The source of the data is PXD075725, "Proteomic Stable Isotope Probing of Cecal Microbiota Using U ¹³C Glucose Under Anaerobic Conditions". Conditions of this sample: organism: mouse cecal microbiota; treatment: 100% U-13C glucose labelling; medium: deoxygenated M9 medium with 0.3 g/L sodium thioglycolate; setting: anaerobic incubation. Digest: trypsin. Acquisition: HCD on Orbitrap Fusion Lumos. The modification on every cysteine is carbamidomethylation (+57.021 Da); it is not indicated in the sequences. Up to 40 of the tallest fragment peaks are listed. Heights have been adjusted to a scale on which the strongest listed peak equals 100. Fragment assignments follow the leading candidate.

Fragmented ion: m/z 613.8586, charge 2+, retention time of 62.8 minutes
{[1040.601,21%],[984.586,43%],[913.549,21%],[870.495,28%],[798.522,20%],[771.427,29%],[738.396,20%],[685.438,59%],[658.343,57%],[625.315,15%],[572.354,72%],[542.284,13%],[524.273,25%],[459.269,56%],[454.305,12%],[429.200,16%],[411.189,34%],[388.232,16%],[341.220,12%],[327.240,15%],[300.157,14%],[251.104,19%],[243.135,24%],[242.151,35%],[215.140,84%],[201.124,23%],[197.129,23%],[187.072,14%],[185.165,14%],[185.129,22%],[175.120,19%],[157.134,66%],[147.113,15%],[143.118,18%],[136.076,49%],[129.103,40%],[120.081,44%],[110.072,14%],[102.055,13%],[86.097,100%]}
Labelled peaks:
175.120,y1
388.232,y3
459.269,y4
572.354,y5
685.438,y6
798.522,y7
913.549,y8
984.586,y9
243.135,b2
429.200,b4
542.284,b5
411.189,b4-H2O
524.273,b5-H2O
102.055,a1
215.140,a2
157.134,int(IA-CO)
185.129,int(IA)
187.072,int(AD)
300.157,int(IAD)
86.097,imm(L/I)
Sequences that fit:
1) EIADLLIAVNR, 0.98
Modifications: none; Chemical formula: C54H95N15O17; Monoisotopic mass: 1225.7030 Da; Mass error: -0.3 ppm; Cleavages seen: 8 of 10; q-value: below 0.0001; Order taken from the database: E1-I2, V9-N10